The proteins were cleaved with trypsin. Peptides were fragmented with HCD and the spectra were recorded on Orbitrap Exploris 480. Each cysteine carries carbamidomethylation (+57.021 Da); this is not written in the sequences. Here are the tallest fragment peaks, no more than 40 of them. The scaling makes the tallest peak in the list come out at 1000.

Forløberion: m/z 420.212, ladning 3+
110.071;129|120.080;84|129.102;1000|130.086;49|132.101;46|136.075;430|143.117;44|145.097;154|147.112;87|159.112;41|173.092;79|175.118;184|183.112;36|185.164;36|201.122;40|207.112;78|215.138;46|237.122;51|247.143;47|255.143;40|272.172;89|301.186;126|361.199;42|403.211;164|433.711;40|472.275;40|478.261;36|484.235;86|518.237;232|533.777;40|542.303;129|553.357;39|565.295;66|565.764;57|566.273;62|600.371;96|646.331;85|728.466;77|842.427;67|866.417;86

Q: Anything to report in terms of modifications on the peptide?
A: Nope.

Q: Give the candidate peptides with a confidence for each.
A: KYTGYKDMPR
Confidence: 99%

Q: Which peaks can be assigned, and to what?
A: 175.118 (y1+), 272.172 (y2+), 403.211 (y3+), 518.237 (y4+), 646.331 (y5+), 866.417 (y7+), 433.711 (y7++), 484.235 (y8++), 565.764 (y9++), 255.143 (y2-NH3+), 136.075 (Imm-Y)

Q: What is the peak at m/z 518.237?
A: The peak at m/z 518.237 is assigned to y4+, which represents the last 4 residues (DMPR), charge 1+.

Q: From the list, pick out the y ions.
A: y1, y2, y3, y4, y5, y7, y8 and y9.

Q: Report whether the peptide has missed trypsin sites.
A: Yes, 2: after K1 and K6.